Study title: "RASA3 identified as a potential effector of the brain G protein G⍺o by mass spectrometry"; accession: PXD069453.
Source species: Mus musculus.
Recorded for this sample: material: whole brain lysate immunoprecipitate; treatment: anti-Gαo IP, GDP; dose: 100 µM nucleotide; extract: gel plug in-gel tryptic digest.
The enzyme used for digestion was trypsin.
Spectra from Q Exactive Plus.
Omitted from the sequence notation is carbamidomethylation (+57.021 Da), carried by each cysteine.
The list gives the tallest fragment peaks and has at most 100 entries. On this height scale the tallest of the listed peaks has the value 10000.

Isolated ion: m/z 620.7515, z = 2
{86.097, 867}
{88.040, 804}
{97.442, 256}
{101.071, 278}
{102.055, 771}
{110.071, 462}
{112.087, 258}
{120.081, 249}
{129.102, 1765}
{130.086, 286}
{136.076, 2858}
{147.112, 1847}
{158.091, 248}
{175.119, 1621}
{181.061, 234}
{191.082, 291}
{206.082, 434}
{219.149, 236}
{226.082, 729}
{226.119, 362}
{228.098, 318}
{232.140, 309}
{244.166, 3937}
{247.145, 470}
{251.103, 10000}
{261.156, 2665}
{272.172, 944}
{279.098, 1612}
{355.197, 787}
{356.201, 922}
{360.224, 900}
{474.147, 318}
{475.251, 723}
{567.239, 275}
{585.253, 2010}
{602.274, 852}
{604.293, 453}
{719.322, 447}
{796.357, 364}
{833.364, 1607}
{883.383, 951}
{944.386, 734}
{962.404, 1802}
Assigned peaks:
| m/z | ion |
|---|---|
| 147.112 | y1 +K |
| 261.156 | y2 +N |
| 360.224 | y3 +V |
| 475.251 | y4 +D |
| 604.293 | y5 +E |
| 719.322 | y6 +D |
| 833.364 | y7 +N |
| 962.404 | y8 +E |
| 279.098 | b2 +DY |
| 129.102 | y1-H2O |
| 130.086 | y1-NH3 |
| 88.040 | a1 |
| 251.103 | a2 |
| 474.147 | internal-NDED |
| 102.055 | immonium E |
| 136.076 | immonium Y |
Proposed sequence: DYENDEDVNK, 99%
Modifications: none
Calculated mass: 1239.4891 Da
Precursor mass error: -0.6 ppm
Bonds covered: 8 of 9
From protein: Trafficking protein particle complex subunit 3 (Trappc3, O55013)
Stretches of unproven order: D1-Y2